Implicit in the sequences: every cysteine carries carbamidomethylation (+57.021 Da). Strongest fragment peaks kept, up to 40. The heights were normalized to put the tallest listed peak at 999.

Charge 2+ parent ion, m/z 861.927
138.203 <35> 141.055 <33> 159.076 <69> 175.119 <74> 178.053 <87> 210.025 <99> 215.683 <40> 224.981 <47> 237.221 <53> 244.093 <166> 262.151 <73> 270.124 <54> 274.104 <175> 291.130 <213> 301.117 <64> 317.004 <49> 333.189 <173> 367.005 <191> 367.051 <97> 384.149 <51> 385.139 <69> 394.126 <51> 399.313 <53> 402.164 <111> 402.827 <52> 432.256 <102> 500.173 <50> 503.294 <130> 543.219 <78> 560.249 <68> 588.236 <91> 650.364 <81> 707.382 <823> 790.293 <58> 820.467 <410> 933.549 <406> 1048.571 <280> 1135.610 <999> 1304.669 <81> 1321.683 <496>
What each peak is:
175.119  y1 +R
262.151  y2 +S
333.189  y3 +A
432.256  y4 +V
503.294  y5 +A
650.364  y6 +F
707.382  y7 +G
820.467  y8 +L
933.549  y9 +L
1048.571  y10 +D
1135.610  y11 +S
1321.683  y12 +W
159.076  b2 +TG
274.104  b3 +D
402.164  b4 +Q
588.236  b5 +W
790.293  b7 +SD
1304.669  y12-NH3
384.149  b4-H2O
385.139  b4-NH3
560.249  a5
244.093  int. DQ
First choice: TGDQWSDLLGFAVASR
Estimated confidence: secure
Other possibilities: n/a
Modifications: none | Chemical formula: C76H115N21O25 | Calculated mass: 1721.8373 Da | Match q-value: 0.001 | Specificity: one end was not made by the enzyme

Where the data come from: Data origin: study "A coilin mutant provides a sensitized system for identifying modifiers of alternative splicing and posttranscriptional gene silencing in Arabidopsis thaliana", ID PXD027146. Species: Arabidopsis thaliana. Sample details: strain: Col-0; material: seedlings; time: 2 weeks old. Protein digestion was performed with trypsin. Acquisition details: instrument Q Exactive, fragmentation HCD.